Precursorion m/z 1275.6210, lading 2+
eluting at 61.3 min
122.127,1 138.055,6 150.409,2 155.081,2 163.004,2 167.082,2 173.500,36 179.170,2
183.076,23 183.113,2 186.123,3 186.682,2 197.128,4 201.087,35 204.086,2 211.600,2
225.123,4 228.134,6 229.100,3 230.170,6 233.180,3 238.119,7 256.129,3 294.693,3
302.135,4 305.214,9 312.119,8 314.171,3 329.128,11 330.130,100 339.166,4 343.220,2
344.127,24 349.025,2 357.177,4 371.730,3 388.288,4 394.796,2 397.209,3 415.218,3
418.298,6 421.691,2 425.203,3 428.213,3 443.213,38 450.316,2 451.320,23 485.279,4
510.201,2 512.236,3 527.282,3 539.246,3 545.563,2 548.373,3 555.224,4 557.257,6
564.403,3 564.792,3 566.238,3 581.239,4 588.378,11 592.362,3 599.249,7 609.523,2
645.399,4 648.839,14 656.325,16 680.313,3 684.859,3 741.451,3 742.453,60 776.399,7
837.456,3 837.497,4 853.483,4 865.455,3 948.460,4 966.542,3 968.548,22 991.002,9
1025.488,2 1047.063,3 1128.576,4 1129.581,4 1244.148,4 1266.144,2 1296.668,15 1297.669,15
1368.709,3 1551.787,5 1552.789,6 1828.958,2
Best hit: [+42.0106]-SAELNVPMDPSAPAC[+57.0215]PEPGHK[+304.2071] - 99%
Chemical formula: C103[13C]7H173N27[15N]2O36S2 | Theoretical neutral mass: 2549.2215 Da | Precursor mass error: +2.3 ppm | Intensity explained: 72% | Bond coverage: 13 of 20
Ions assigned: 155.081: int(PG); 183.076: b2-H2O; 197.128: int(VP); 201.087: b2; 228.134: int(LN); 229.100: int(PM); 238.119: int(PSA-H2O); 256.129: int(PSA); 302.135: a3; 305.214: intact tag; 312.119: b3-H2O; 314.171: int(AEL); 329.128: int(PAC[+57.0215]); 330.130: b3; 339.166: int(ELN-H2O); 344.127: int(PMD); 357.177: int(ELN); 415.218: a4; 425.203: b4-H2O; 428.213: int(AELN); 443.213: b4; 451.320: y1; 539.246: b5-H2O; 555.224: int(PAC[+57.0215]PE); 557.257: b5; 588.378: y2; 599.249: int(PMDPSA); 645.399: y3; 656.325: b6; 742.453: y4; 776.399: y12++; 853.483: y5-H2O; 968.548: y6; 1128.576: y7; 1129.581: y7 13C; 1296.668: y9; 1297.669: y9 13C; 1551.787: y12; 1552.789: y12 13C

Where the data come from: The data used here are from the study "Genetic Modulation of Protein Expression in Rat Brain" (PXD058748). In terms of species, the sample is from Rattus norvegicus. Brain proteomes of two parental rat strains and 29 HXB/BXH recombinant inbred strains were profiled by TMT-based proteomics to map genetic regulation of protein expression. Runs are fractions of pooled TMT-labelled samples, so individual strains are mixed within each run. The digesting enzyme was trypsin. Note that the data were acquired on Orbitrap Fusion with HCD fragmentation.